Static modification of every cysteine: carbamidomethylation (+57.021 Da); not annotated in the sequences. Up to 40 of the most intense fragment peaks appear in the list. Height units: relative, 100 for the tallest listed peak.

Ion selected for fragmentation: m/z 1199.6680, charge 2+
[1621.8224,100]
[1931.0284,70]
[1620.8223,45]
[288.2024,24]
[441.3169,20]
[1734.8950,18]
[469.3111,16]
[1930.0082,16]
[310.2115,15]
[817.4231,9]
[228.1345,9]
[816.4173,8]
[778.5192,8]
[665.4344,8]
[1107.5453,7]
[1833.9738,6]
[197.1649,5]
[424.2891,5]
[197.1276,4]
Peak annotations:
* 288.2024 = y2
* 310.2115 = int LPV
* 441.3169 = a4
* 469.3111 = b4
* 665.4344 = b6
* 778.5192 = b7
* 816.4173 = y7
* 1107.5453 = y10
* 1620.8223 = y15
* 1930.0082 = y18
Ranked matches: {"KLNLPVLPTTTIGSFPQTSDLR": "90%"}
PTMs: none
Monoisotopic mass: 2397.3268 Da
Mass error: -2.2 ppm
Bond coverage: 6 of 21
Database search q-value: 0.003
Protein match: 5-methyltetrahydropteroyltriglutamate--homocysteine S-methyltransferase (KK1_014786, A0A151SX55)
Organism: Cajanus cajan
Order taken from the database: K1-L4, P5-V6, P8-I12, G13-F15, P16-D20, L21-R22

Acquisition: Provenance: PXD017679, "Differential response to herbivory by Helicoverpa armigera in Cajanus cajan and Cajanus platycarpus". The sample was obtained from Cajanus cajan. Sample details: material: leaf. Protease: trypsin. What were the spectra measured on? Q Exactive HF.